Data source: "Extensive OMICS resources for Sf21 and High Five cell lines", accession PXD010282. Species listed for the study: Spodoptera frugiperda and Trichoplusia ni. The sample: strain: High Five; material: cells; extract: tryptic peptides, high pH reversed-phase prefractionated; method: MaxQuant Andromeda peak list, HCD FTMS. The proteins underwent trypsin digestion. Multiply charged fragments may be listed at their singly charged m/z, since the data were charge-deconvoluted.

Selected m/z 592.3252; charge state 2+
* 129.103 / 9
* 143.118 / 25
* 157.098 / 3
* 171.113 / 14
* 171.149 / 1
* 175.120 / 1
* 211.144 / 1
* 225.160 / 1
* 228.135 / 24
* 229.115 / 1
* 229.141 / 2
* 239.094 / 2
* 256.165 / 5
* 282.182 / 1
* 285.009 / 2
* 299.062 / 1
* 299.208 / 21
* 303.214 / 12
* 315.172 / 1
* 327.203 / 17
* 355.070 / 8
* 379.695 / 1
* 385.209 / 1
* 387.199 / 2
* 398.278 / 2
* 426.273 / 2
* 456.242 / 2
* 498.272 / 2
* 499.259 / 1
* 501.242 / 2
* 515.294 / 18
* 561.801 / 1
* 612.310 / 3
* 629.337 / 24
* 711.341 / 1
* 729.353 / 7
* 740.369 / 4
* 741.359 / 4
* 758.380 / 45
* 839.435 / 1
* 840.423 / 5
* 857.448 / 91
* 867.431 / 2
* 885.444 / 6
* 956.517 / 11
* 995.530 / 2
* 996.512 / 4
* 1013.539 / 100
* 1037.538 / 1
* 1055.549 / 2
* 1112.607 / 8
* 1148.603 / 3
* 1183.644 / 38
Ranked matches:
1. AVGVVENPDRK | 0.99
PTMs: none
Calculated mass: 1182.6357 Da
Error: +0.1 ppm
Backbone bonds with an ion: 9 of 10
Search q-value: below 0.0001
Neutral mass: 1182.636 Da
Peak assignments:
m/z 303.214: y2
m/z 515.294: y4
m/z 629.337: y5
m/z 315.172: y5^2
m/z 758.380: y6
m/z 379.695: y6^2
m/z 857.448: y7
m/z 956.517: y8
m/z 1013.539: y9
m/z 1112.607: y10
m/z 171.113: b2
m/z 228.135: b3
m/z 327.203: b4
m/z 426.273: b5
m/z 1037.538: b10
m/z 129.103: y1-18
m/z 498.272: y4-17
m/z 612.310: y5-17
m/z 740.369: y6-18
m/z 741.359: y6-17
m/z 839.435: y7-18
m/z 840.423: y7-17
m/z 995.530: y9-18
m/z 996.512: y9-17
m/z 143.118: a2
m/z 299.208: a4
m/z 398.278: a5
m/z 1183.644: prec
m/z 157.098: int VG
m/z 256.165: int VGV
m/z 385.209: int GVVE